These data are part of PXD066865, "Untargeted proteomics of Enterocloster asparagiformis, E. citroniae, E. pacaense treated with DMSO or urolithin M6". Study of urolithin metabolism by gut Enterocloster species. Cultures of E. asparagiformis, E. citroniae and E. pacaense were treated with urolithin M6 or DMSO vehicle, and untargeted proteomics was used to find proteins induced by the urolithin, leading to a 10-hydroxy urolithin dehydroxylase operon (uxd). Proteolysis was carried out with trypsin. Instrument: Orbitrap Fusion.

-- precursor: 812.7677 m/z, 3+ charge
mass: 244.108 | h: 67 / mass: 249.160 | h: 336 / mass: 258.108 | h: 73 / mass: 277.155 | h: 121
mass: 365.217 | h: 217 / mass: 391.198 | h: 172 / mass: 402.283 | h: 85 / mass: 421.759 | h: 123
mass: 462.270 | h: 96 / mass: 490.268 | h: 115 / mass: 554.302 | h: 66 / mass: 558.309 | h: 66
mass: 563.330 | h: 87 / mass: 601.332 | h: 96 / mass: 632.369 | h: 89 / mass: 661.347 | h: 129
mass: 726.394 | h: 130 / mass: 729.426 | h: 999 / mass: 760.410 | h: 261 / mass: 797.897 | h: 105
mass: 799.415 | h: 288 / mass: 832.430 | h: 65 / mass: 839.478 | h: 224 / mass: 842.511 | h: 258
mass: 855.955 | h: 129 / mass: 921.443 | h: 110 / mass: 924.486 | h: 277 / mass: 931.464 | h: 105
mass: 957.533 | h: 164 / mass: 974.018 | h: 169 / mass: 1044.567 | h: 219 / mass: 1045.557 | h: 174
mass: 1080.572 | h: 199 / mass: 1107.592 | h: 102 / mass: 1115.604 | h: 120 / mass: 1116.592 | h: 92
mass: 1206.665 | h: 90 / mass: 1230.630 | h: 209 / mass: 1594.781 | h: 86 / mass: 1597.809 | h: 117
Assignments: 402.283 [y3 +VRK], 632.369 [y5 +TE], 729.426 [y6 +P], 365.217 [y6++], 842.511 [y7 +L], 421.759 [y7++], 957.533 [y8 +D], 1044.567 [y9 +S], 1115.604 [y10 +A], 558.309 [y10++], 1230.630 [y11 +D], 1597.809 [y15], 799.415 [y15++], 855.955 [y16++ +L], 924.486 [y17++ +H], 974.018 [y18++ +V], 1080.572 [y20++ +NV], 277.155 [b2 +YI], 391.198 [b3 +N], 490.268 [b4 +V], 726.394 [b6 +VH], 839.478 [b7 +L], 1107.592 [b10 +PNG], 554.302 [b10++], 1206.665 [b11 +V], 661.347 [b12++ +D], 1594.781 [b15 +ASD], 797.897 [b15++], 249.160 [a2], 462.270 [a4]
Candidate sequences:
1. YINVVHLPNGVDASDLPTEVRK	very high, 99%
Elemental formula: C108H174N30O34
Theoretical neutral mass: 2435.2809 Da
Cleavages seen: 15 of 21
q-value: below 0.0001
From protein: Choline-binding protein (ABID13_002363, A0ABV2FXH9)
Position in protein: 136-157
Order not shown by the fragments: Y1-I2, P8-G10, T18-E19, V20-K22